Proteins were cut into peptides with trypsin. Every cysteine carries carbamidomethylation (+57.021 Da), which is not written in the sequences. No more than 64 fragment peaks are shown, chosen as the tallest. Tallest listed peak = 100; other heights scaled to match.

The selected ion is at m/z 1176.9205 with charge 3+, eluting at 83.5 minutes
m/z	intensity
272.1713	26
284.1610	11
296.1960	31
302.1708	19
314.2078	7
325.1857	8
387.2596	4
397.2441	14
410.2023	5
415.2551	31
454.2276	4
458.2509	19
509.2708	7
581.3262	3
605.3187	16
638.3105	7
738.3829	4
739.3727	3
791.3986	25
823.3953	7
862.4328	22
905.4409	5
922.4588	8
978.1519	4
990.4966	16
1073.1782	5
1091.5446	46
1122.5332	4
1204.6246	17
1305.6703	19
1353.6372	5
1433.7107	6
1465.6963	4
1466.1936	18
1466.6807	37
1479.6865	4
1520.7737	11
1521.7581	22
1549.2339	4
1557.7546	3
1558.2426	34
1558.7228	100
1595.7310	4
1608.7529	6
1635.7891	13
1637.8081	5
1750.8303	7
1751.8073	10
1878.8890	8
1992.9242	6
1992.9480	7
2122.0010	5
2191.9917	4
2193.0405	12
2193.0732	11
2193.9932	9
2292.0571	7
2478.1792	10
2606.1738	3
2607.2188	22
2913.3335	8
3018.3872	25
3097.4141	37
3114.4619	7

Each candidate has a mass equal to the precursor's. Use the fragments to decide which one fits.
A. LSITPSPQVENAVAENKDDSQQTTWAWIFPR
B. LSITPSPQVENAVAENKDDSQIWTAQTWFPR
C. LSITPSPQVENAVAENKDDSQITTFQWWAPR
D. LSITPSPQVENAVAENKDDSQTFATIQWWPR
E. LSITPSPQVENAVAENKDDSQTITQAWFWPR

It is E, LSITPSPQVENAVAENKDDSQTITQAWFWPR.

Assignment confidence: 0.99
Annotated peaks: 272.1713 y2+; 284.1610 SIT-H2O internal; 296.1960 b3-H2O+; 302.1708 SIT internal; 314.2078 b3+; 325.1857 PQV internal; 387.2596 a4+; 397.2441 b4-H2O+; 410.2023 PSPQ internal; 415.2551 b4+; 454.2276 PQVE internal; 458.2509 y3+; 509.2708 PSPQV internal; 581.3262 b6-H2O+; 605.3187 y4+; 638.3105 PSPQVE internal; 791.3986 y5+; 862.4328 y6+; 990.4966 y7+; 1091.5446 y8+; 1204.6246 y9+; 1305.6703 y10+; 1433.7107 y11+; 1465.6963 y25++; 1520.7737 y12+; 1549.2339 y27-NH3++; 1557.7546 y27++; 1635.7891 y13+; 1750.8303 y14+; 1878.8890 y15+; 1992.9480 y16+; 2122.0010 y17+; 2193.0405 y18+; 2913.3335 y25-NH3+; 3097.4141 y27-NH3+; 3114.4619 y27+